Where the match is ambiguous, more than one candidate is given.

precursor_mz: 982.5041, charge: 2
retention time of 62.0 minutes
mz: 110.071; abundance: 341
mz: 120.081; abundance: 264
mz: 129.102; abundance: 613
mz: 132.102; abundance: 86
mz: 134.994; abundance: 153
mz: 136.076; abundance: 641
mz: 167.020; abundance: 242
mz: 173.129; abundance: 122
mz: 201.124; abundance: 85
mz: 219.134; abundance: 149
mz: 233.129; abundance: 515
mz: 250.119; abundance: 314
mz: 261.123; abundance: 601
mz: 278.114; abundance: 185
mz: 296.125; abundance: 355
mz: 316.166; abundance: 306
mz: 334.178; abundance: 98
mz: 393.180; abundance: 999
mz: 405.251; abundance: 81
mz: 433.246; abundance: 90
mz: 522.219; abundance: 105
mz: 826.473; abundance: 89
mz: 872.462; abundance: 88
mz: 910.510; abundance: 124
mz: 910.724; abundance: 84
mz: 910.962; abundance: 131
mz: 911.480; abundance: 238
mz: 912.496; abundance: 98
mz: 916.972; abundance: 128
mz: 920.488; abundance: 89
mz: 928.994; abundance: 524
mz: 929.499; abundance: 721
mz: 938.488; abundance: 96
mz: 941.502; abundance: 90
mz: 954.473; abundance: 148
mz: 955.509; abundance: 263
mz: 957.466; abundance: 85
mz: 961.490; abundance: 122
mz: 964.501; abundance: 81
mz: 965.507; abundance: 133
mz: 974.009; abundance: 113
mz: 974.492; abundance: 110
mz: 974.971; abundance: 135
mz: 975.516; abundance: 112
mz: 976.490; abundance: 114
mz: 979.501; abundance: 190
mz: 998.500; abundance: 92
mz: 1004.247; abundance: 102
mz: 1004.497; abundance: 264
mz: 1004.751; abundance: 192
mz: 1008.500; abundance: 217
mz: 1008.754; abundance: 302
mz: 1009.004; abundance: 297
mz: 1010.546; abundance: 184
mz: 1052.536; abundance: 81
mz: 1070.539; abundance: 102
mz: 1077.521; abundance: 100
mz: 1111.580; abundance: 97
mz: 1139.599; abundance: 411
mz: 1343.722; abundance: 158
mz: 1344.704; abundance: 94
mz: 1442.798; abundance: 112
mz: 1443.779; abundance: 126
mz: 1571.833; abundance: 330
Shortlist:
1) FSVVPSPKVSDTVVEPYN - 90%
Elemental formula: C90H138N20O29
Theoretical neutral mass: 1962.9939 Da
Precursor mass error: -0.1 ppm
Explained intensity: 27%
Backbone bonds with an ion: 6 of 17
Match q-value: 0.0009
Measured neutral mass: 1962.994 Da
Order not fixed by the main ion series: F1-V3, P5-V13, Y17-N18
Identified fragments:
120.081  imm F
136.076  imm Y
278.114  y2-H2O
296.125  y2
316.166  b3-H2O
334.178  b3
393.180  y3
405.251  a4
433.246  b4
522.219  y4
1343.722  b13
1442.798  b14
1571.833  b15

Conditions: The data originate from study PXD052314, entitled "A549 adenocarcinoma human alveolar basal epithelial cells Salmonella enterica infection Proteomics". The study's record names Escherichia coli and Homo sapiens. Sample details: strain: A549; material: cells. Enzyme field: none; sample not digested. Measured on Orbitrap Exploris 480 (HCD).